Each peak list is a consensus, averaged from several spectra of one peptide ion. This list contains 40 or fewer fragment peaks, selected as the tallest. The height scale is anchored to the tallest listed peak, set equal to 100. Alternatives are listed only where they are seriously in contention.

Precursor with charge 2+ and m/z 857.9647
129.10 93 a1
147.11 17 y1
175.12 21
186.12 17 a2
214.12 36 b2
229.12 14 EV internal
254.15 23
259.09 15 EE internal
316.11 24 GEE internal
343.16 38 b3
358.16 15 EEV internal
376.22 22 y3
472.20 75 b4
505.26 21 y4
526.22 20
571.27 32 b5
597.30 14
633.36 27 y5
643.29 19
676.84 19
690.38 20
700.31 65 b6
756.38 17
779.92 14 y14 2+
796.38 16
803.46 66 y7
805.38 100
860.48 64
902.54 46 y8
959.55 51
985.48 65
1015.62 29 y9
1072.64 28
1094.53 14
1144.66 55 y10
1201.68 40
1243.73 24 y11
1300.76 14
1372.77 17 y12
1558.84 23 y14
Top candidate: [Carbamidomethyl]-VGEEVEIVGIKETQK
Assignment confidence: 0.98
Modified residues: carbamidomethylation on the N-terminus
Formula: C74H127N19O27
Bond coverage: 12 of 14
Stretches of unproven order: G9-I10, T13-Q14

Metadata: The analysed material came from Escherichia coli. Note that fragmentation was by HCD.